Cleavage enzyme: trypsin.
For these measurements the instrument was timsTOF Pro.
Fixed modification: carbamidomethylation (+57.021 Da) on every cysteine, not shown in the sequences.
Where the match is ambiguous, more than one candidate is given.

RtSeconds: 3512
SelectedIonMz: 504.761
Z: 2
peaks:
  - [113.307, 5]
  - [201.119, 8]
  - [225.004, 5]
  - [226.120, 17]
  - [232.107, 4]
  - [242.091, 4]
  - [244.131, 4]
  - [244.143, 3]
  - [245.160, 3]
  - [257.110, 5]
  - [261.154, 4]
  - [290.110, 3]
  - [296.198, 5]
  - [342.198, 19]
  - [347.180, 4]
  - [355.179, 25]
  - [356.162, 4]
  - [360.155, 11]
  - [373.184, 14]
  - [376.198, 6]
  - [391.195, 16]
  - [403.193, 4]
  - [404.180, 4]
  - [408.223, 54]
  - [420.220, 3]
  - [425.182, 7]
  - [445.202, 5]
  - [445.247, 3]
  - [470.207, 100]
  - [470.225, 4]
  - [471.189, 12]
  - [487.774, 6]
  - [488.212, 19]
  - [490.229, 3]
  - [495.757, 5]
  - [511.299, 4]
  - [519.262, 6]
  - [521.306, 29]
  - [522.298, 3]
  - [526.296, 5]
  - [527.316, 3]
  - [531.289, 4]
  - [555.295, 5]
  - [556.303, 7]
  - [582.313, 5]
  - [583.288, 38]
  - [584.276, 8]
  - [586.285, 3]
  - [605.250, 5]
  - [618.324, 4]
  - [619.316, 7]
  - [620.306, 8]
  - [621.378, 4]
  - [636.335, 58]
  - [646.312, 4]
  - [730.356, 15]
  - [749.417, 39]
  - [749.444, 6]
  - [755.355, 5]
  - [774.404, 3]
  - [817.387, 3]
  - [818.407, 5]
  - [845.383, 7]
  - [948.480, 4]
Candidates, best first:
* QMLDIFNK (0.99)
Elemental formula: C45H73N11O13S | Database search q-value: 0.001 | Order taken from the database: Q1-M2, N7-K8
Fragment matches: a2 = 232.107 | b2-H2O = 242.091 | y2-NH3 = 244.131 | y2 = 261.154 | internal-LDI = 342.198 | b3-H2O = 355.179 | b3-NH3 = 356.162 | internal-MLD = 360.155 | b3 = 373.184 | y3-NH3 = 391.195 | y3 = 408.223 | b4-H2O = 470.207 | b4-NH3 = 471.189 | b4 = 488.212 | internal-DIFN = 490.229 | precursor-H2O 2+ = 495.757 | y4 = 521.306 | b5-H2O = 583.288 | b5-NH3 = 584.276 | y5-H2O = 618.324 | y5 = 636.335 | b6-H2O = 730.356 | y6 = 749.417 | b7-NH3 = 845.383